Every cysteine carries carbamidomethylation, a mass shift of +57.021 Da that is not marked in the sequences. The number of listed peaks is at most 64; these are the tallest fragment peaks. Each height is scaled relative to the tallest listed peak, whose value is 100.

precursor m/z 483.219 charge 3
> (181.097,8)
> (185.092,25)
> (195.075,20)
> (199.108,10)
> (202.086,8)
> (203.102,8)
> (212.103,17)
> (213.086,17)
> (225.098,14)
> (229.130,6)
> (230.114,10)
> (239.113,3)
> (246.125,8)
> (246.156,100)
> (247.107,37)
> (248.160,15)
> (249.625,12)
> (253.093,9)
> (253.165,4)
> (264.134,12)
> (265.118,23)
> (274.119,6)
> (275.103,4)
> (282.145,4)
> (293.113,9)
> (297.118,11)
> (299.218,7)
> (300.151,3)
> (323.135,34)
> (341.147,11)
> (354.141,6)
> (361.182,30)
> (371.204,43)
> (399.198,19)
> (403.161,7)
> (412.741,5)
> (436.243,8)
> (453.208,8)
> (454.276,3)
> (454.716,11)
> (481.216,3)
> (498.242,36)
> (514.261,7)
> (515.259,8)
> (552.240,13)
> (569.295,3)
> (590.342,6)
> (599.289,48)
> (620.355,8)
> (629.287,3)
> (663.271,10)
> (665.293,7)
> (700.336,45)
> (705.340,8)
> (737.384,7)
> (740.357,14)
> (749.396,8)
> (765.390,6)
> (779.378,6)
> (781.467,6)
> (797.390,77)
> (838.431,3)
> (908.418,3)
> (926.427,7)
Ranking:
#1 ETQYEPTTHDAR, high
Mods: none | Protein match: Ubiquitin-like domain-containing protein (LMXM_30_0740, E9B1M5) | Species: Leishmania mexicana
Peaks accounted for: 246.16 = y2, 797.39 = y7, 599.29 = y5, 700.34 = y6, 498.24 = y4, 361.18 = y3, 265.12 = YE-CO internal, 399.20 = y7(2+), 213.09 = b2-H2O, 212.10 = TQ-H2O internal, 225.10 = HD-CO internal, 552.24 = PTTHD internal, 249.63 = y4(2+), 454.72 = y8-H2O(2+), 341.15 = b3-H2O, 230.11 = TQ internal, 199.11 = PT internal, 293.11 = YE internal, 253.09 = HD internal, 181.10 = y3(2+), 203.10 = a2, 926.43 = y8, 779.38 = y7-H2O, 229.13 = y2-NH3, 354.14 = THD internal, 275.10 = YE-H2O internal, 908.42 = y8-H2O, 300.15 = y5(2+), 481.22 = y4-NH3, 239.11 = TH internal
Likely co-fragmented peptide: LREDDRPDYDR, charge 3, m/z 483.89; its peaks: 453.21 = y3, 514.26 = b4, 629.29 = b5, 665.29 = y5

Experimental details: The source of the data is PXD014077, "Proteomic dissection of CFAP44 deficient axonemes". Sample: Leishmania mexicana MHOM/GT/2001/U1103. Conditions of this sample: strain: MHOM/GT/2001/U1103 Cas9 T7; material: flagellar skeletons (axonemes) of promastigotes; genotype: parental (Cas9 T7); extract: detergent- and salt-insoluble flagellar skeleton fraction. The proteins underwent trypsin digestion. Recorded with HCD fragmentation (instrument: Q Exactive).